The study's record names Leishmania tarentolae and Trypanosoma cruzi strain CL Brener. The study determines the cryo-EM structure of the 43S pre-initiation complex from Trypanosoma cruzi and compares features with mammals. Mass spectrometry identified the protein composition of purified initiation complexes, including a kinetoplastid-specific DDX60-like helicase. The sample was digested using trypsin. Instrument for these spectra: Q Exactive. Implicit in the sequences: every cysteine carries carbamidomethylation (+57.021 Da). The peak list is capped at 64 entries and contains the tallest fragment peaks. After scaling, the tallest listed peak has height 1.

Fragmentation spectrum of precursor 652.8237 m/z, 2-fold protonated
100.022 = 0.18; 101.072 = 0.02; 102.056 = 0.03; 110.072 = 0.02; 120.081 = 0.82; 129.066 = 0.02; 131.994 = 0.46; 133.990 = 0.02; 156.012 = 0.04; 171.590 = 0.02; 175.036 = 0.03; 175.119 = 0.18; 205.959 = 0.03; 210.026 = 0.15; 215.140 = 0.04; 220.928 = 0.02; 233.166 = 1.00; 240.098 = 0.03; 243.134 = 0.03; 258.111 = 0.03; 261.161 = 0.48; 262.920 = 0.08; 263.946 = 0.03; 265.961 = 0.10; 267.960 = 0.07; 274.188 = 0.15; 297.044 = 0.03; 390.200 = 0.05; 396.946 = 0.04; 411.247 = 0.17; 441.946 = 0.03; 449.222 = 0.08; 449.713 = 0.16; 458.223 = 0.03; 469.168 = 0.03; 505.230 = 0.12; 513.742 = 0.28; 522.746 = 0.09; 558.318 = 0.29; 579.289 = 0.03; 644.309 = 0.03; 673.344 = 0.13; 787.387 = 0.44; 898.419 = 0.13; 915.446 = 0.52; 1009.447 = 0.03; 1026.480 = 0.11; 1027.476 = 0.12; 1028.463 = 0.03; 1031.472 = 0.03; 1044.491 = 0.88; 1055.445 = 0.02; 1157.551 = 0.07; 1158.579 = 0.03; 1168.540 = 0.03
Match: FLEQNDFHVR
Probability correct: 99%
Modifications: none | Chemical formula: C59H85N17O17 | Mass error: +1.5 ppm | Backbone bonds with an ion: 9 of 9 | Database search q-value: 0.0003 | Protein: ATP-dependent DEAD/H RNA helicase, putative (Tc00.1047053506691.14, Q4D976) | Position in protein: 15-24 | Organism: Trypanosoma cruzi | Neutral mass: 1303.633 Da | Residues whose order the peaks leave open: none
Identified fragments:
Imm-Q	101.072
Imm-E	102.056
Imm-H	110.072
Imm-F	120.081
y1	175.119
internal LE-CO	215.140
a2	233.166
internal EQ-H2O	240.098
internal LE	243.134
internal EQ	258.111
b2	261.161
y2	274.188
b3	390.200
y3	411.247
y7-H2O(2+)	449.222
y7-NH3(2+)	449.713
y7(2+)	458.223
y8-H2O(2+)	513.742
y8(2+)	522.746
y4	558.318
y9(2+)	579.289
precursor-NH3(2+)	644.309
y5	673.344
y6	787.387
y7-NH3	898.419
y7	915.446
y8-H2O	1026.480
y8-H2O 13C	1027.476
y8	1044.491